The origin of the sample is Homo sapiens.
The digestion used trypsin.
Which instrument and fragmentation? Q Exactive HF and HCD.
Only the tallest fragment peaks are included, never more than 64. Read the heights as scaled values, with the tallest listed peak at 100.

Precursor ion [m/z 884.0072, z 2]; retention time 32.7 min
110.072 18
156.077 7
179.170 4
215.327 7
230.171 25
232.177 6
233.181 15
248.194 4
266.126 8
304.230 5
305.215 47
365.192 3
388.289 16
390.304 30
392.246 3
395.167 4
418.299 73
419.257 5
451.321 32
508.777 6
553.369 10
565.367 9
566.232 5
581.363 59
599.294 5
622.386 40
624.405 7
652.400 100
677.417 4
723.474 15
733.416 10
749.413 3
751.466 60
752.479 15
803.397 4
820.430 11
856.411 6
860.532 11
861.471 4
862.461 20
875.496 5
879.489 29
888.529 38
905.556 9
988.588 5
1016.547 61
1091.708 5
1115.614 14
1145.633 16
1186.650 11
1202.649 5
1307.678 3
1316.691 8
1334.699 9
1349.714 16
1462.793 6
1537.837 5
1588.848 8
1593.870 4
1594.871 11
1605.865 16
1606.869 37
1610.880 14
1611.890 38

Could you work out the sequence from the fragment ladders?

Precursor (2+) at m/z 884.0072: neutral mass 1766.000 Da.

y series, C-terminal end first, starting from the mass of water plus a proton (19.018):
y1 451.321: +432.303 = K(+304.21)
y2 565.367: +114.046 = N
y3 622.386: +57.019 = G
y5 879.489: +257.103 = a gap (could be A + W, or C(+57.02) + P, or E + Q, in either order)
y6 1016.547: +137.058 = H
y7 1115.614: +99.067 = V
y8 1186.650: +71.036 = A
y9 1349.714: +163.064 = Y
Between the last y ion and the whole peptide (MH+): 417.29 = L/I with the terminal +304.21

Here is the b series, read from the N-terminus and starting from a proton (1.007):
b1 418.299: +417.292 = L/I with the terminal +304.21
b2 581.363: +163.064 = Y
b3 652.400: +71.037 = A
b4 751.466: +99.066 = V
b5 888.529: +137.063 = H
b7 1145.633: +257.104 = a gap (could be A + W, or E + Q, in either order)
b8 1202.649: +57.016 = G
b9 1316.691: +114.042 = N
Gap from the last b ion to MH+ - H2O: 432.31 = K(+304.21)

That gives (tmtpro)-LYAVH{257.104}GNK(tmtpro); these steps do not settle the rest. L = Leu or Ile.

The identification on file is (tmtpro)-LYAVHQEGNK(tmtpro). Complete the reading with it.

The gap of 257.104 is QE, calculated 257.101.
Total: 1765.997 Da calculated, 1766.000 Da from the precursor.

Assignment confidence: 99%
Explained peaks:
- immonium H, 110.072
- int(HQ), 266.126
- cleaved tag, 305.215
- int(VHQ), 365.192
- a1, 390.304
- int(HQE), 395.167
- b1, 418.299
- y1, 451.321
- y6²⁺, 508.777
- a2, 553.369
- y2, 565.367
- b2, 581.363
- y3, 622.386
- a3, 624.405
- b3, 652.400
- a4, 723.474
- y4-H2O, 733.416
- b4, 751.466
- a5, 860.532
- y5-H2O, 861.471
- y5-NH3, 862.461
- precursor-NH3²⁺, 875.496
- y5, 879.489
- b5, 888.529
- y6, 1016.547
- y7, 1115.614
- b7, 1145.633
- y8, 1186.650
- b8, 1202.649
- b9, 1316.691
- y9, 1349.714